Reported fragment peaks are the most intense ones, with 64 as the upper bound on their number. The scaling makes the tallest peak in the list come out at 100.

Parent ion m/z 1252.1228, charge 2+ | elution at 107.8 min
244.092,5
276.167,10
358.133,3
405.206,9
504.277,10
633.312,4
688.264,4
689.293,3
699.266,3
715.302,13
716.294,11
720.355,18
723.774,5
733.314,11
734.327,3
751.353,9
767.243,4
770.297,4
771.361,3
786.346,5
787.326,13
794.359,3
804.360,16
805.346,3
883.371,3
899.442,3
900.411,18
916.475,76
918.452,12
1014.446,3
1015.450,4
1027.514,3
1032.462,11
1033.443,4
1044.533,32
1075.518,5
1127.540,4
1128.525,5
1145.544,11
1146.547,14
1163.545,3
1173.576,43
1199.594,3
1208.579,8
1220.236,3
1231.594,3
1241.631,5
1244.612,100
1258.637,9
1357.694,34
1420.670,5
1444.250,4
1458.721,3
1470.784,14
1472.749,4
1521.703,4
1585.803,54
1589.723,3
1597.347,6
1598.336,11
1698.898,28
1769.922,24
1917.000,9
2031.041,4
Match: EVNENFAIDLIAEQPVSEVETR at M+1
Estimated confidence: 90%
Competing matches: none in contention
Calculated monoisotopic mass: 2501.2286 Da | Explained intensity: 82% | Backbone bonds with an ion: 16 of 21 | Protein: NADH dehydrogenase [ubiquinone] iron-sulfur protein 6, mitochondrial (NDUFS6, O75380) | Taxon: Homo sapiens | Precursor neutral mass: 2502.231 Da (M+1 peak) | Order not fixed by the main ion series: E1-E4, P15-V16, T21-R22
Assigned peaks:
244.092,5 "int(NE)"
276.167,10 "y(2)"
358.133,3 "int(NEN)"
405.206,9 "y(3)"
504.277,10 "y(4)"
633.312,4 "y(5)"
688.264,4 "?"
689.293,3 "?"
699.266,3 "?"
715.302,13 "b(6)-18"
716.294,11 "b(6)-17"
720.355,18 "y(6)"
723.774,5 "?"
733.314,11 "b(6)"
734.327,3 "?"
751.353,9 "?"
767.243,4 "?"
770.297,4 "?"
771.361,3 "?"
786.346,5 "b(7)-18"
787.326,13 "b(7)-17"
794.359,3 "?"
804.360,16 "b(7)"
805.346,3 "?"
883.371,3 "?"
899.442,3 "?"
900.411,18 "b(8)-17"
916.475,76 "y(8)"
918.452,12 "?"
1014.446,3 "b(9)-18"
1015.450,4 "b(9)-17"
1027.514,3 "y(9)-17"
1032.462,11 "b(9)"
1033.443,4 "?"
1044.533,32 "y(9)"
1075.518,5 "?"
1127.540,4 "b(10)-18"
1128.525,5 "b(10)-17"
1145.544,11 "b(10)"
1146.547,14 "b(10) 13C"
1163.545,3 "?"
1173.576,43 "y(10)"
1199.594,3 "?"
1208.579,8 "?"
1220.236,3 "?"
1231.594,3 "?"
1241.631,5 "?"
1244.612,100 "y(11)"
1258.637,9 "b(11)"
1357.694,34 "y(12)"
1420.670,5 "?"
1444.250,4 "?"
1458.721,3 "b(13)"
1470.784,14 "y(13)"
1472.749,4 "?"
1521.703,4 "?"
1585.803,54 "y(14)"
1589.723,3 "?"
1597.347,6 "?"
1598.336,11 "?"
1698.898,28 "y(15)"
1769.922,24 "y(16)"
1917.000,9 "y(17)"
2031.041,4 "y(18)"

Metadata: Species: Homo sapiens. Sample details: strain: U2OS; treatment: hydroxyurea; time: 24 h; extract: His10-SUMO-2 conjugate purification (denaturing). Protein digestion was performed with trypsin. Fragmentation: HCD.